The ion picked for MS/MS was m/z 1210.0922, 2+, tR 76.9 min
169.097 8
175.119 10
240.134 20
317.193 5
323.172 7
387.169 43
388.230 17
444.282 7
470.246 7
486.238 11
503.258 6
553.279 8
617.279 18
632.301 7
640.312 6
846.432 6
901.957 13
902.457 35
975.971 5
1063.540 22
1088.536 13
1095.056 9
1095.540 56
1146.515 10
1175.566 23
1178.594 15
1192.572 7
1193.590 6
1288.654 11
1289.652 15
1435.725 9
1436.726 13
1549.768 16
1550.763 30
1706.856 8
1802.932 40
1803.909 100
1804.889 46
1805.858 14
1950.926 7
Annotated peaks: y1 175.119, y3 317.193, y4 388.230, y5 503.258, y6 632.301, y8 846.432, y11 1088.536, y12 1175.566, y13 1288.654, y14 1435.725, y15 1549.768, y18++ 901.957, b5 470.246, b6 617.279, b6-CH4SO 553.279, int PAA 240.134, int PAAM[+15.9949] 387.169, y13 iso1 1289.652, y14 iso1 1436.726
Best hit: VMPAAM[+15.9949]PGVNFLSGGQTLEDAAAR (confidence 80%) / VM[+15.9949]PAAMPGVNFLSGGQTLEDAAAR (confidence 20%)
From protein: fructose-bisphosphate aldolase (FBA1, D7FPZ7) | Measured neutral mass: 2418.170 Da

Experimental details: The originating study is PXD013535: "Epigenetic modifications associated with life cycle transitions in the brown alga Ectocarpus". The sample originates from Ectocarpus siliculosus. The study surveys histone post-translational modifications in the brown alga Ectocarpus by mass spectrometry of gel-purified histones. It combines this census with ChIP-seq and RNA-seq of sporophyte and gametophyte generations to relate histone marks to generation-biased gene expression. The deposited runs are identification runs. The sample: strain: Ec32; material: histones from isolated nuclei; extract: acid-extracted histones, SDS-PAGE gel band, protease digest. The digestion used trypsin. Fragmentation: HCD; instrument: Q Exactive HF-X.